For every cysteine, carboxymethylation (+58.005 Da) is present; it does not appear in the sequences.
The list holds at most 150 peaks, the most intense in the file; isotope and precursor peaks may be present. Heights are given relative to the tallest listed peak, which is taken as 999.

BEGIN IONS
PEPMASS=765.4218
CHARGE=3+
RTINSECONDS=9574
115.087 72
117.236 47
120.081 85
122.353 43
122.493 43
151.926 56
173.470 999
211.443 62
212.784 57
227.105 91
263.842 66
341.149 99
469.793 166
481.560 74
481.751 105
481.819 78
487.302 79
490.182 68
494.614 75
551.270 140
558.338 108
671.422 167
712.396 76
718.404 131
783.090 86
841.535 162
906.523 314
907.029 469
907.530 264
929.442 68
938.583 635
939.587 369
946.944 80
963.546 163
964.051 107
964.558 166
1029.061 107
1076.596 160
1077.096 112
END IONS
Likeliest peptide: AAPENPGGVLSVELPGLLAQLAR plus a sodium ion in place of a proton (+21.982 Da), site not determined
Estimated confidence: 0.40
Could also be: something else (prob. 0.60)
Fragment ions: a2 = 115.087 | internal PEN = 341.149 | y9 2+ = 469.793 | y4 = 487.302 | y5 = 558.338 | y6 = 671.422 | y8 = 841.535 | y18 2+ = 906.523 | y18 2+ iso1 = 907.029 | y18 2+ iso2 = 907.530 | y9 = 938.583 | y9 iso1 = 939.587 | y19 2+ = 963.546 | y19 2+ iso1 = 964.051 | y19 2+ iso2 = 964.558 | y21 2+ = 1076.596 | y21 2+ iso1 = 1077.096

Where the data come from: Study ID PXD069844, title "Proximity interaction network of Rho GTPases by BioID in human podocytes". Species of origin: Homo sapiens. BioID proximity labelling in immortalized human podocytes with BirA-tagged RhoA, Rac1 and Cdc42 baits. Baits cover wild-type, nucleotide-free and constitutively active forms to map interactors of each nucleotide state. Sample conditions: material: immortalized podocytes, streptavidin pulldown; treatment: BioID bait Rac1; genotype: nucleotide-free mutant. Protease: trypsin. For these measurements the instrument was Orbitrap Fusion.